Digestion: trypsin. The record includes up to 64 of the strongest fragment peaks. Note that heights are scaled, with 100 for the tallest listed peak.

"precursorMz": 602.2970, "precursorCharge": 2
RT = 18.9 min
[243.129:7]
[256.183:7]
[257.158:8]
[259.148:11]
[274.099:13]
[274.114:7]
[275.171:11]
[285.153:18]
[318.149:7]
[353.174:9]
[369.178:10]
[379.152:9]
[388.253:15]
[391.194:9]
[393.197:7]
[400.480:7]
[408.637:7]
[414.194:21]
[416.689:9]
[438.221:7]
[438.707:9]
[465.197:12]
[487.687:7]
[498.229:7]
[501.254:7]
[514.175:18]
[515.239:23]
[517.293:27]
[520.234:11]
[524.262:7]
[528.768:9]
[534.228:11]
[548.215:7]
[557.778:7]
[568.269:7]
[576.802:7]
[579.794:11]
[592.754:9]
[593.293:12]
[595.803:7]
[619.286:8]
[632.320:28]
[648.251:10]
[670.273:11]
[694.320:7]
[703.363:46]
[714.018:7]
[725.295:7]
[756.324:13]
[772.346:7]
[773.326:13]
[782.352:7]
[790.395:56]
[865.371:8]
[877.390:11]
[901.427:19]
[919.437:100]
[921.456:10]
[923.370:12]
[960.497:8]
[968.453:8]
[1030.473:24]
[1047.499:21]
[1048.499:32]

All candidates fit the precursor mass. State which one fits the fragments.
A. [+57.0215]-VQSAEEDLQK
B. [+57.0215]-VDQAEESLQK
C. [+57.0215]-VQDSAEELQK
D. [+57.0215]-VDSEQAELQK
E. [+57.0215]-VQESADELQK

E - [+57.0215]-VQESADELQK. The b and y ions that match come to 6 for A, 3 for B, 6 for C, 4 for D and 10 for E.

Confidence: 90%
Assignments: 257.158 (a2), 275.171 (y2), 285.153 (b2), 388.253 (y3), 414.194 (b3), 515.239 (y9-H2O^2), 517.293 (y4), 593.293 (precursor-H2O^2), 632.320 (y5), 670.273 (b6-NH3), 703.363 (y6), 790.395 (y7), 901.427 (y8-H2O), 919.437 (y8), 1030.473 (y9-NH3), 1047.499 (y9)